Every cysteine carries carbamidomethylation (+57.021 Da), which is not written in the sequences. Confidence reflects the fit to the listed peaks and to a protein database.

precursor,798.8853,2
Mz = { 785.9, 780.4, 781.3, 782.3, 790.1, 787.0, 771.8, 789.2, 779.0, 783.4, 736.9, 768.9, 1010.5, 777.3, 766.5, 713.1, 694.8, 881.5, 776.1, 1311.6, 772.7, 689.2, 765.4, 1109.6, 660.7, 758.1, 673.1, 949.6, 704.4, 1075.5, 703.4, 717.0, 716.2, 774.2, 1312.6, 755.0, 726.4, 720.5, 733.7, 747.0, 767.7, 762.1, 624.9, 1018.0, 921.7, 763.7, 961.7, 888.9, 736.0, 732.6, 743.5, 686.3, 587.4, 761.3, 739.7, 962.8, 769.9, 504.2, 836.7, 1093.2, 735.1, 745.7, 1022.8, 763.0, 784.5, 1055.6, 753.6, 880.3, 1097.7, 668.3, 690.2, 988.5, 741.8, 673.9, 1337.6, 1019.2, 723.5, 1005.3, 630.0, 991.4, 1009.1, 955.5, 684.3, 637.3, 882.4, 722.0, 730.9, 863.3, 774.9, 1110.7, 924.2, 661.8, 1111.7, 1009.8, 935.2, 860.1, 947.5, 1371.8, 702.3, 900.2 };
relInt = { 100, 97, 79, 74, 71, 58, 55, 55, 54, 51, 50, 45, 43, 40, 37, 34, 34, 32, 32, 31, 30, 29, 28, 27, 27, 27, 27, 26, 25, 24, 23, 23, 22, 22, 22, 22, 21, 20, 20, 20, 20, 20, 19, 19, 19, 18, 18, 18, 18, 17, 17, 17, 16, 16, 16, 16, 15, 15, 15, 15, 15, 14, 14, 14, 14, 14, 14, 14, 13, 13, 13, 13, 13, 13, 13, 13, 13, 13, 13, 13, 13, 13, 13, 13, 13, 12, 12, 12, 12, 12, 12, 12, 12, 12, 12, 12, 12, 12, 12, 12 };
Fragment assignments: 504.2 y4 | 881.5 y7 | 1010.5 y8 | 1109.6 y9 | 1311.6 y11 | 713.1 y12++ | 587.4 b6 | 1337.6 b12 | 1075.5 b10-H2O | 790.1 precursor-H2O++ | 882.4 y7 M+1 | 1110.7 y9 M+1 | 1312.6 y11 M+1
Plausible peptides:
1) TAISDVEVDYEDIK | high
PTMs: none | Chemical formula: C69H109N15O28 | Monoisotopic mass: 1595.7566 Da | Matched intensity: 15% | From protein: Valine--tRNA ligase, mitochondrial (KP509_12G097300, A0A8T2TLE9) | Protein positions: 265-278 | Organism: Ceratopteris richardii | Stretches of unproven order: T1-A2, S4-D5, V8-Y10, E11-D12, I13-K14

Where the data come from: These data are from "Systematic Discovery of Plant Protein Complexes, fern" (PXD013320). Sample from Ceratopteris richardii. The sample: run type: fraction series; material: frond extract; extract: native extract, size exclusion chromatography. Digestion of the proteins employed trypsin. The mass spectrometer used for acquisition was Orbitrap Fusion. The fragment scans are low resolution (about ±0.5 m/z).